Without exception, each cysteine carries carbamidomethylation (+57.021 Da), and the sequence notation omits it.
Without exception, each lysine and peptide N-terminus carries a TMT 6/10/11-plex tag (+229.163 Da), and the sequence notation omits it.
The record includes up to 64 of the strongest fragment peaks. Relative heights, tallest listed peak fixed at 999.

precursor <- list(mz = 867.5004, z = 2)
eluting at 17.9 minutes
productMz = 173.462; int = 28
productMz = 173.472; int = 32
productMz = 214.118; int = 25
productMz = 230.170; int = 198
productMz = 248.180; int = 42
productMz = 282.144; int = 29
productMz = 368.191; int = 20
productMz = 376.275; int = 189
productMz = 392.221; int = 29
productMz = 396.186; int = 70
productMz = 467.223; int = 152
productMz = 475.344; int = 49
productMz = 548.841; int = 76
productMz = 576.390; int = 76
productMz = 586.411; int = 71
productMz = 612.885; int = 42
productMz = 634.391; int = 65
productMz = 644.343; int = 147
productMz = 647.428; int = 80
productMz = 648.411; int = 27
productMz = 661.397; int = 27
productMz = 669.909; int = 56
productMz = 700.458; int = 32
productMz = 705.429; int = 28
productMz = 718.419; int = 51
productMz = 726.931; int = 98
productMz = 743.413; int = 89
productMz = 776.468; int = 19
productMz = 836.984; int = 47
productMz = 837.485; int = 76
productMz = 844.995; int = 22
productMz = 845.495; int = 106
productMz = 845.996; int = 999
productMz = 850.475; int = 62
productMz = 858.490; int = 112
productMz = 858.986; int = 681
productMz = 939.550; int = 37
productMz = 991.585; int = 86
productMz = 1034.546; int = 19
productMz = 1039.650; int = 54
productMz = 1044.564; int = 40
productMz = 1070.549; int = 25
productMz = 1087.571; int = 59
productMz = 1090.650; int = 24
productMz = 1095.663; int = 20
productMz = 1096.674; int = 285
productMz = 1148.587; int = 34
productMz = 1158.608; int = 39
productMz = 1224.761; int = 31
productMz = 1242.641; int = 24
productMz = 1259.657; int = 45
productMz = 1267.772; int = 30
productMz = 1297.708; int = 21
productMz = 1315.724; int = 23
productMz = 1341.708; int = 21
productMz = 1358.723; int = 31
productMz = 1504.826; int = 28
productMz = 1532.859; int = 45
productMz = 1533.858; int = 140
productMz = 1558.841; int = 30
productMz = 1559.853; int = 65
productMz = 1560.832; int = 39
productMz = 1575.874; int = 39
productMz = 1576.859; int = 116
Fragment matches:
* 858.986 = p-NH3++
* 230.170 = whole tag
* 376.275 = y1+
* 644.343 = b4+
* 858.490 = p-H2O++
* 743.413 = b5+
* 991.585 = y7+
* 586.411 = y3+
* 1148.587 = b9+
* 700.458 = y4+
* 1358.723 = b11+
* 1090.650 = y8+
* 1341.708 = b11-NH3+
* 1034.546 = b8+
Hits:
  GELDVPGHNPLK - probable
Calculated mass: 1732.9878 Da
Share of listed intensity explained: 32%
Bonds covered: 5 of 11
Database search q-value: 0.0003
Protein match: Phosphatidylglycerol/phosphatidylinositol transfer protein (CTHT_0030370, G0S3R7)
Protein's organism: Chaetomium thermophilum
Observed mass: 1732.986 Da
Stretches of unproven order: G1-D4, P6-H8, P10-L11

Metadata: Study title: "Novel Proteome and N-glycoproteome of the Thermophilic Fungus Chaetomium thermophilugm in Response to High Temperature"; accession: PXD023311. Species of origin: Thermochaetoides thermophila. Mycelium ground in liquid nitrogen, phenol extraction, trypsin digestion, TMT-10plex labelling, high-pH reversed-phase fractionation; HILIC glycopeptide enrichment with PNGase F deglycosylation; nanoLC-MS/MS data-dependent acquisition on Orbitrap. Experimental condition: strain: CGMCC 3.17990; material: mycelium; medium: CCM medium; time: 3 days growth; temperature: 30, 50 and 55 °C mixed in one TMT set; fraction: 18. The protease here was trypsin. The spectra come from Q Exactive Plus, and fragmentation was by HCD.